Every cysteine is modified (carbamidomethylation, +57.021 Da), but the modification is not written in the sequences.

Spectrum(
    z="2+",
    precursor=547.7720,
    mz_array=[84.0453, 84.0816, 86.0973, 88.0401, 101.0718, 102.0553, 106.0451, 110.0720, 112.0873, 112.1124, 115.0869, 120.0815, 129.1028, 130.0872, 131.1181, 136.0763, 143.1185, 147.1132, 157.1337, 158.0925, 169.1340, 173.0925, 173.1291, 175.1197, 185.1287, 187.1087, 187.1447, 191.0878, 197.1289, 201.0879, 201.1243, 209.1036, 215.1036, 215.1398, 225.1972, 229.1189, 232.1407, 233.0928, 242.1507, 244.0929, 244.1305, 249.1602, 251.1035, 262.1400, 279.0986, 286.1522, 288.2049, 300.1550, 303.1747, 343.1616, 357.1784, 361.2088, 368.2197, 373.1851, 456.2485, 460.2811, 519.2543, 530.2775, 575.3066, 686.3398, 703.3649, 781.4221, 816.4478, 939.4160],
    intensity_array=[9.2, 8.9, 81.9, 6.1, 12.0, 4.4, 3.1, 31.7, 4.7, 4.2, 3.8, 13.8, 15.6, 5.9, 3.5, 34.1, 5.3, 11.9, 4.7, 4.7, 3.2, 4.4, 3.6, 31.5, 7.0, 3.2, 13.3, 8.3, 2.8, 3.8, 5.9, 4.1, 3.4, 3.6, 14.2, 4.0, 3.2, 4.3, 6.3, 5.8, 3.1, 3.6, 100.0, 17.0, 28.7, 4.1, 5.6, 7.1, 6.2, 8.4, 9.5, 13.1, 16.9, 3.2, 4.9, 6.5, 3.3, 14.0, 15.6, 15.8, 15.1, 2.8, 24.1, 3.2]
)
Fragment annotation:
ion	m/z
y1	147.1132
y2	262.1400
y3	361.2088
y4	460.2811
y5	575.3066
y6	703.3649
y7	816.4478
b2	279.0986
y1-H2O	129.1028
y1-NH3	130.0872
y2-H2O	244.1305
y6-NH3	686.3398
a1	88.0401
a2	251.1035
int DV-CO	187.1087
int DV	215.1036
int LQ	242.1507
int QD	244.0929
int QDV	343.1616
int LQD	357.1784
int LQDV	456.2485
imm. Q-NH3	84.0453
imm. K-NH3	84.0816
imm. L/I	86.0973
imm. Q	101.0718
imm. Y	136.0763
Possible identities:
- DYLQDVVDK 99%
Formula: C48H75N11O18
Calculated mass: 1093.5292 Da
Share of listed intensity explained: 63%
Cleavages seen: 7 of 8
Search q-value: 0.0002
Protein match: DNA polymerase I (polA2, A0ABY3Z8J2)
Residues: 783-791
Protein's organism: Streptomyces rimosus
Order taken from the database: D1-Y2

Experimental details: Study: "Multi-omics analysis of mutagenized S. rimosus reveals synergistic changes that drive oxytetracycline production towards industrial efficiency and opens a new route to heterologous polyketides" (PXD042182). Organism: Streptomyces rimosus subsp. rimosus. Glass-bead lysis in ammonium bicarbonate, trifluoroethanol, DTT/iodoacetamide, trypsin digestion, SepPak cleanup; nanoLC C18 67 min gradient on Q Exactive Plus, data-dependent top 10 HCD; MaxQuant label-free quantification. The sample: material: cells. Proteolysis was carried out with trypsin. Multiply charged fragments may be listed at their singly charged m/z, since the data were charge-deconvoluted.